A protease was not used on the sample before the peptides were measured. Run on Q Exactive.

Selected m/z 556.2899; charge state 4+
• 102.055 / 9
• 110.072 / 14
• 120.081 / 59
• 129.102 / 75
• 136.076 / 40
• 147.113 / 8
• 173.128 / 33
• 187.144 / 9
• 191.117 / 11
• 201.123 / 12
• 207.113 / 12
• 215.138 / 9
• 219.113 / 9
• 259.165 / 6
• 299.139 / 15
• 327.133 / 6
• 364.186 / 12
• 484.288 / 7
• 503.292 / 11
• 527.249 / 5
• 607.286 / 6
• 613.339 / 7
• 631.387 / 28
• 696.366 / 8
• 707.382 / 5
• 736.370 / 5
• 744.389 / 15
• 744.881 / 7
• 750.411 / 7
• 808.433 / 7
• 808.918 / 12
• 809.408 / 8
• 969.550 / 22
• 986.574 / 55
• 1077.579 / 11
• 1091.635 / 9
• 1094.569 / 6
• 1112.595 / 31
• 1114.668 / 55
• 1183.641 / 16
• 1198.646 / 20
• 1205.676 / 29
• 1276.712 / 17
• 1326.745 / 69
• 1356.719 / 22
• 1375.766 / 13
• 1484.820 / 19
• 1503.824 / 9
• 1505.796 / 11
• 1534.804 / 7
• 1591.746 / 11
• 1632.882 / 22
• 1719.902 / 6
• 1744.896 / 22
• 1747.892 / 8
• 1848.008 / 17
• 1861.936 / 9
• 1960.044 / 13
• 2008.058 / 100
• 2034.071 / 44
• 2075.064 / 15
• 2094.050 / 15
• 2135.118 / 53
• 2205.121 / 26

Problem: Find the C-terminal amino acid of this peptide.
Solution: Lysine, written K.

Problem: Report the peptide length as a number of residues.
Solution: Length: 19 residues.

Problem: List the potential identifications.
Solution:
1) FAMKEMGTPDVRIDTRLNK, probable, 95%

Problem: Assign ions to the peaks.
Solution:
102.06 imm(E)
120.08 imm(F)
129.10 y1-H2O
147.11 y1
191.12 a2
219.11 b2
484.29 int. DVRI
607.29 b5
631.39 y5
696.37 int. PDVRID
808.43 y14 2+
1114.67 y9
1326.75 y11
1484.82 y13
1591.75 b14
1744.90 y15
2075.06 y18

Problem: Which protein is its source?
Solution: Large ribosomal subunit protein eL31 (Rpl31, P62900), residues 52 to 70.